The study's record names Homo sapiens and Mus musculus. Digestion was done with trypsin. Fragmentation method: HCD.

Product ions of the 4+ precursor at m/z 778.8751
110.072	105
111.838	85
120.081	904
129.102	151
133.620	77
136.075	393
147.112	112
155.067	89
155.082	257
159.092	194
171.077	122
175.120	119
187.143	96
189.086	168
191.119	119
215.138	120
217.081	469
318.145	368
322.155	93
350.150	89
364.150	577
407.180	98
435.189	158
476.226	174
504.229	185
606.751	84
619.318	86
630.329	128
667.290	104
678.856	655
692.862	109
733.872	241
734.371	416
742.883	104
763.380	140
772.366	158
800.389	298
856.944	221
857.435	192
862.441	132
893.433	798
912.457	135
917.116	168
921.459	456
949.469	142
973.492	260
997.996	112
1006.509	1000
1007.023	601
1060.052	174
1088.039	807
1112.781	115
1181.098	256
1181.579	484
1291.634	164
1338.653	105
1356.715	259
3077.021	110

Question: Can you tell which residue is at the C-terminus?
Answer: Arginine, symbol R.

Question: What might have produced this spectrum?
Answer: TDFAPGYWYGIELDQPTGKHDGSVFGVR [almost certain, 99%]

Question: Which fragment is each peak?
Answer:
175.120	y1
973.492	y9
630.329	y12++
1356.715	y13
678.856	y13++
742.883	y14++
800.389	y15++
856.944	y16++
921.459	y17++
1006.509	y19++
1088.039	y20++
1181.098	y21++
893.433	y24+++
917.116	y25+++
217.081	b2
364.150	b3
435.189	b4
733.872	y14-H2O++
734.371	y14-NH3++
912.457	y17-H2O++
997.996	y19-NH3++
189.086	a2
155.082	int(PG)
318.145	int(PGY)
322.155	int(YW-CO)
350.150	int(YW)
667.290	int(PGYWY)
110.072	Imm-H
120.081	Imm-F
136.075	Imm-Y
159.092	Imm-W

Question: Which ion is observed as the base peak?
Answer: The signal at m/z 1006.509 is annotated y19++: the last 19 residues (GIELDQPTGKHDGSVFGVR), charge 2+.

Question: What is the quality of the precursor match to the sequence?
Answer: The expected m/z is 778.8754, making the error -0.4 ppm.

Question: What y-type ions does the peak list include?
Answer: y1, y9, y12, y13, y14, y15, y16, y17, y19, y20, y21, y24 and y25.

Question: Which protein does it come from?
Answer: CAP-Gly domain-containing linker protein 3 (CLIP3, Q96DZ5, Homo sapiens), residues 438 to 465 (not unique: other genes encoding it, 1).